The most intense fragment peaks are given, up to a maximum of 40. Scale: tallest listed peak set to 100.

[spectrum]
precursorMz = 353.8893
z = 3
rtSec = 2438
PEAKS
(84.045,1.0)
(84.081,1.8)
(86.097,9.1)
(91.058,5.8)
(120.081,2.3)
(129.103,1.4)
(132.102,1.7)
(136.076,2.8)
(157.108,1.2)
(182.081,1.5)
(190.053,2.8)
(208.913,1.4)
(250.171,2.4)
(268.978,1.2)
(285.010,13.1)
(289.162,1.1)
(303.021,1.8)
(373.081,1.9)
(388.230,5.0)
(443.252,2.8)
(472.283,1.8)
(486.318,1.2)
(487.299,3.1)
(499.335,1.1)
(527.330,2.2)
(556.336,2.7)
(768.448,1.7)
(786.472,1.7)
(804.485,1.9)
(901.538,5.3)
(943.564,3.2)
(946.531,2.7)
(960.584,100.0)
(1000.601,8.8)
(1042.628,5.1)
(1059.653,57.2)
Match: RRFLVNRV
Estimated confidence: 0.90
Modified residues: none | Calculated mass: 1058.6461 Da | Bond coverage: 4 of 7 | Organism: Homo sapiens | Observed mass: 1058.646 Da | Residues whose order the peaks leave open: F3-L4, R7-V8
What each peak is: L/I immonium 86.097, F immonium 120.081, b2(2+) 157.108, y3 388.230, b3-17 443.252, y4 487.299, b4-17 556.336, b6-18 768.448, b6 786.472, precursor 1059.653

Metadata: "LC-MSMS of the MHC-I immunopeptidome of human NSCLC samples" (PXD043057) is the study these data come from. The sample is from Homo sapiens. The sample: material: lung tumor tissue; clinical group: non-small cell lung carcinoma; extract: MHC class I immunoprecipitation (W6/32), eluted peptides. Was there a digestion step? No, the peptides were measured without protease treatment. The instrument was orbitrap.